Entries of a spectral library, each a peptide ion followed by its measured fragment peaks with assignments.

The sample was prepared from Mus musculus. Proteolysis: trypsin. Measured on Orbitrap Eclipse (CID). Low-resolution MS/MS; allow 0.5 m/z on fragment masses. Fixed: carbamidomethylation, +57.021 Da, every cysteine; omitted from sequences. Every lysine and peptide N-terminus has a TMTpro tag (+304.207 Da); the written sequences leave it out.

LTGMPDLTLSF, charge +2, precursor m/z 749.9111
253.09	3	y2+
284.16	2	?
347.92	2	?
366.17	3	y3+
409.33	4	?
449.28	3	y4-H2O+
467.34	6	y4+
517.06	6	?
538.79	2	?
546.21	2	?
548.11	3	?
553.04	2	?
558.44	42	b3-H2O+
562.22	3	?
567.30	22	?
567.96	2	?
602.98	3	?
608.16	2	?
614.90	100	?
615.60	18	?
623.89	23	?
624.64	4	?
626.88	2	?
627.47	2	?
630.34	2	?
640.93	2	?
644.23	3	?
646.39	2	?
653.42	3	?
658.41	13	?
659.15	7	?
667.47	83	?
668.11	11	?
668.60	2	?
669.00	2	?
683.55	5	?
692.35	2	?
707.53	32	b4+
717.43	3	?
718.07	4	?
719.91	3	?
721.19	3	?
722.91	3	?
726.31	3	?
727.78	2	?
729.22	2	?
731.93	14	?
732.81	3	?
733.34	2	?
741.01	6	precursor-H2O++
792.38	23	y7+
806.36	2	?
829.78	4	?
830.86	2	?
851.60	3	?
868.26	2	?
919.63	4	b6+
944.73	3	?
980.77	2	?
1032.64	13	b7+
1081.39	2	?
1115.53	6	?
1133.76	12	b8+
1246.73	10	b9+
How sure: high, 99%

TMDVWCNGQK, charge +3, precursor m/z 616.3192
281.32	5	?
375.90	6	y4++
388.49	5	?
403.69	4	?
438.60	8	?
442.95	7	?
447.29	34	?
450.16	5	?
451.40	100	y1+
452.80	8	?
453.23	5	?
455.03	6	?
455.85	24	y5++
460.04	5	?
462.56	4	?
469.30	23	b5++
469.85	6	?
477.99	8	?
488.27	23	?
491.31	4	?
502.03	10	?
518.38	13	?
522.56	5	?
535.47	5	?
537.29	4	b2+
537.84	6	?
538.44	4	?
540.18	25	?
549.19	40	y6++ or b6++
560.86	7	?
562.37	6	?
579.96	38	?
581.08	7	?
583.53	10	?
599.06	5	?
602.55	6	?
604.84	64	?
607.47	6	?
634.22	7	?
634.90	42	b8++
636.51	19	y3+
643.29	4	?
646.23	7	?
647.40	4	?
652.30	8	b3+
681.35	10	?
689.33	6	?
690.09	46	b9-H2O++
698.75	20	b9++
708.45	8	?
733.52	10	y4-NH3+ or b4-H2O+
750.50	14	y4+
751.53	59	b4+
772.47	4	?
779.53	7	?
843.54	19	?
844.42	14	?
893.47	10	?
904.60	5	?
937.60	71	b5+
938.51	8	b5+ isotope
1035.47	5	?
1097.56	17	b6+
1250.56	8	b8-H2O+
How sure: high, 99%